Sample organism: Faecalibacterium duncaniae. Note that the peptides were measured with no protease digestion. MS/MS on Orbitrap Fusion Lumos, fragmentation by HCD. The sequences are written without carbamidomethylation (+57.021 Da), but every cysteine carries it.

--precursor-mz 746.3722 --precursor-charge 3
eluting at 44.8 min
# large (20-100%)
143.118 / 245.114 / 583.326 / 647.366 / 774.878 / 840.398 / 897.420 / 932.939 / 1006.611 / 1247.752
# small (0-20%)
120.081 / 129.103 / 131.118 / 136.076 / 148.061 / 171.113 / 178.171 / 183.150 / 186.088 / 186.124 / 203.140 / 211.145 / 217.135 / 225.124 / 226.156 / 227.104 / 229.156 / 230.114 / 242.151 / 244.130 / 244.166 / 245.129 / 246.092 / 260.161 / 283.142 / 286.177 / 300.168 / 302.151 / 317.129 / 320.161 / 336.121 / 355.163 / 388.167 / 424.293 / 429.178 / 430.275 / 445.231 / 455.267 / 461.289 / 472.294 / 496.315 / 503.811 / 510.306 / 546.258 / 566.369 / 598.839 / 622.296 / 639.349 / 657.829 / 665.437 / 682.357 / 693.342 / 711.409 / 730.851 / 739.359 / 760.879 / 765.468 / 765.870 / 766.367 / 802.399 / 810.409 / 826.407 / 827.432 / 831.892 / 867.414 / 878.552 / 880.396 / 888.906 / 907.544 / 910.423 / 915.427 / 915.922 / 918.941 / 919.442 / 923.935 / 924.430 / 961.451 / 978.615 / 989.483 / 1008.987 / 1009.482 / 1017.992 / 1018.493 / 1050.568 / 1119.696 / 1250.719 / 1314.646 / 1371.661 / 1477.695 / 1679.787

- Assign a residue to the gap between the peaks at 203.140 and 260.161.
  It works out to 57.021, which fits glycine (G) (residue mass 57.021).

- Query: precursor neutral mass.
  2236.095 Da, calculated as (m/z − 1.00728) × 3.

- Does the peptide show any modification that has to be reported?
  Negative.

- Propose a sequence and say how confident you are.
  1. KGNPIEKNNFGDYAMNALGIA [99%]

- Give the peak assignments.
  120.081 is F immonium, 136.076 is Y immonium, 186.124 is b2, 203.140 is y2, 242.151 is y3-H2O, 260.161 is y3, 283.142 is b3-NH3, 300.168 is b3, 317.129 is internal AMN, 336.121 is internal GDY, 388.167 is internal AMNA, 510.306 is b5, 639.349 is b6, 657.829 is b12(2+), 730.851 is b13-NH3(2+), 739.359 is b13(2+), 765.870 is b14-H2O(2+), 766.367 is b14-NH3(2+), 774.878 is b14(2+), 831.892 is b15-NH3(2+), 840.398 is b15(2+), 888.906 is b16-NH3(2+), 897.420 is b16(2+), 923.935 is b17-H2O(2+), 924.430 is b17-NH3(2+), 932.939 is b17(2+), 989.483 is b18(2+), 1008.987 is b19-H2O(2+), 1009.482 is b19-NH3(2+), 1017.992 is b19(2+), 1018.493 is b19(2+) 13C, 1314.646 is b12, 1679.787 is b15